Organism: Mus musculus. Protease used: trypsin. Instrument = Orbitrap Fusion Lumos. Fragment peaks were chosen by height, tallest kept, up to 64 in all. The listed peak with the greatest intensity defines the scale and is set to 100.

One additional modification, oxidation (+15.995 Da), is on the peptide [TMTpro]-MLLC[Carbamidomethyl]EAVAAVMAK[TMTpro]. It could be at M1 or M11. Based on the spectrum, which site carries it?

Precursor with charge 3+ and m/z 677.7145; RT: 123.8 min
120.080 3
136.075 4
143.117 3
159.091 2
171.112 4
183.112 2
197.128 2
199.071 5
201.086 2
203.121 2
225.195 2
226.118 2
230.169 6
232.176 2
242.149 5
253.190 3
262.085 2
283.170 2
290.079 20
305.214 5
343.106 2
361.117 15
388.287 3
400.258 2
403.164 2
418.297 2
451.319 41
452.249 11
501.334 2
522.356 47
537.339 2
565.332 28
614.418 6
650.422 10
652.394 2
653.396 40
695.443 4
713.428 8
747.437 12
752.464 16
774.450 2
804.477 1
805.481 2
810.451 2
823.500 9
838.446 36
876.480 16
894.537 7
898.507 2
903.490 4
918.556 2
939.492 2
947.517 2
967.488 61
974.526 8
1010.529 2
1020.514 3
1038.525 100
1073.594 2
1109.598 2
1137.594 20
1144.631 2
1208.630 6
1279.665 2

M1 bears the modification, and the peptide is [TMTpro]-M[Oxidation]LLC[Carbamidomethyl]EAVAAVMAK[TMTpro]. The signal assigned to y3 at 653.396, b5 at 967.488 and b6 at 1038.525 is compatible with M1 and not with M11.

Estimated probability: 99%
Peak assignments: y1 (451.319), y2 (522.356), y3 (653.396), y4 (752.464), y5 (823.500), y6 (894.537), b1 (452.249), b2 (565.332), b4 (838.446), b5 (967.488), b6 (1038.525), b7 (1137.594), b8 (1208.630), b9 (1279.665), b2-CH4SO (501.334), b3-CH4SO (614.418), b4-CH4SO (774.450), b5-CH4SO (903.490), b6-CH4SO (974.526), b6-H2O (1020.514), b7-CH4SO (1073.594), b8-CH4SO (1144.631), a2 (537.339), a3 (650.422), a4 (810.451), a5 (939.492), a6 (1010.529), a7 (1109.598), internal-AV-CO (143.117), internal-AV (171.112), internal-EA (201.086), internal-AVA (242.149), internal-C[Carbamidomethyl]E-CO (262.085), internal-C[Carbamidomethyl]E (290.079), internal-C[Carbamidomethyl]EA-H2O (343.106), internal-C[Carbamidomethyl]EA (361.117), internal-LC[Carbamidomethyl]E (403.164), cleaved tag (305.214)